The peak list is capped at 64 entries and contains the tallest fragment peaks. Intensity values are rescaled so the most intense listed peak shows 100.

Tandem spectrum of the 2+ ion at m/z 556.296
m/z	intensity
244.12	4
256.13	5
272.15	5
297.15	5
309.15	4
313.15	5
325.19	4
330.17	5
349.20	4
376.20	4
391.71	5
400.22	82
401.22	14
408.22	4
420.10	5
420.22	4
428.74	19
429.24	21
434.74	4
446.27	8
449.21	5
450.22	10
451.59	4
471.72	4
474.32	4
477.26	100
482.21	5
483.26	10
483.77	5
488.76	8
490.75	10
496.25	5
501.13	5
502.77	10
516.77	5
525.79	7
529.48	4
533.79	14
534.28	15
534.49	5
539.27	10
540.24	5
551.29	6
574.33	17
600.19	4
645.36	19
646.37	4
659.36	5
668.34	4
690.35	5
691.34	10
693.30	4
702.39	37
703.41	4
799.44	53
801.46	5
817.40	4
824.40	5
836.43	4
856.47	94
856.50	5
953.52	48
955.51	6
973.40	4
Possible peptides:
1. [+57.0215]-TPGPGAQSALR 80%
Observed mass: 1110.577 Da
Matched peaks:
244.12	4	?
256.13	5	b2
272.15	5	?
297.15	5	?
309.15	4	?
313.15	5	b3
325.19	4	?
330.17	5	?
349.20	4	?
376.20	4	?
391.71	5	y8-NH3++
400.22	82	y8++
401.22	14	?
408.22	4	?
420.10	5	?
420.22	4	y9-NH3++
428.74	19	y9++
429.24	21	y4-NH3
434.74	4	?
446.27	8	y4
449.21	5	b5-H2O
450.22	10	?
451.59	4	?
471.72	4	?
474.32	4	?
477.26	100	y10++
482.21	5	?
483.26	10	?
483.77	5	?
488.76	8	?
490.75	10	?
496.25	5	?
501.13	5	?
502.77	10	?
516.77	5	?
525.79	7	?
529.48	4	?
533.79	14	?
534.28	15	?
534.49	5	?
539.27	10	?
540.24	5	?
551.29	6	?
574.33	17	y5
600.19	4	?
645.36	19	y6
646.37	4	?
659.36	5	?
668.34	4	?
690.35	5	?
691.34	10	?
693.30	4	?
702.39	37	y7
703.41	4	?
799.44	53	y8
801.46	5	?
817.40	4	?
824.40	5	b9
836.43	4	?
856.47	94	y9
856.50	5	?
953.52	48	y10
955.51	6	?
973.40	4	?

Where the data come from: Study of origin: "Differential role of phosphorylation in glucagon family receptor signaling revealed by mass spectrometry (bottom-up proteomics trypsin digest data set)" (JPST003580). Sampled organism(s): Homo sapiens. Recorded for this sample: strain: FreeStyle 293-F; material: cells; treatment: GIP (1-42); dose: 1 µM; time: 10 min. Digestion enzyme: trypsin.